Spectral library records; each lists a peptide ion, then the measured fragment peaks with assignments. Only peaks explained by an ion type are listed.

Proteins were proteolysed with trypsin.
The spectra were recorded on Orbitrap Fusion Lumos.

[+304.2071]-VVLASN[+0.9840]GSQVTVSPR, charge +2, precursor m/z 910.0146
255.144 | 8 y(2)-NH3,
272.172 | 12 y(2),
305.214 | 18 whole tag,
342.176 | 7 y(3)-NH3,
359.205 | 12 y(3),
376.287 | 36 a(1),
404.283 | 100 b(1),
458.271 | 7 y(4),
475.355 | 5 a(2),
503.350 | 55 b(2),
559.316 | 6 y(5),
616.434 | 39 b(3),
687.472 | 22 b(4),
774.505 | 5 b(5),
889.530 | 19 b(6),
901.509 | 15 p-NH3++,
930.497 | 80 y(9),
1028.506 | 4 y(10)-NH3,
1033.581 | 3 b(8),
1034.583 | 4 b(8) isotope,
1045.523 | 8 y(10),
1132.558 | 21 y(11),
1133.555 | 22 y(11) isotope,
1203.594 | 23 y(12),
1260.707 | 3 b(10),
1316.675 | 26 y(13),
1361.756 | 3 b(11),
1415.748 | 25 y(14)
Match confidence: 0.99

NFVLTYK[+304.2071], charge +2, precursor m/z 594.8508
120.081 | 15 immonium F,
136.076 | 12 immonium Y,
213.160 | 4 internal-VL,
234.123 | 93 a(2),
245.092 | 5 b(2)-NH3,
262.118 | 80 b(2),
305.214 | 8 whole tag,
333.192 | 5 a(3),
343.176 | 13 b(3)-H2O,
344.160 | 14 b(3)-NH3,
361.187 | 100 b(3),
405.755 | 2 y(4)-H2O++,
451.319 | 80 y(1),
474.270 | 2 b(4),
614.383 | 61 y(2),
697.422 | 4 y(3)-H2O,
715.430 | 88 y(3),
810.505 | 8 y(4)-H2O,
828.514 | 58 y(4),
909.578 | 2 y(5)-H2O,
927.586 | 13 y(5)
Match confidence: 0.99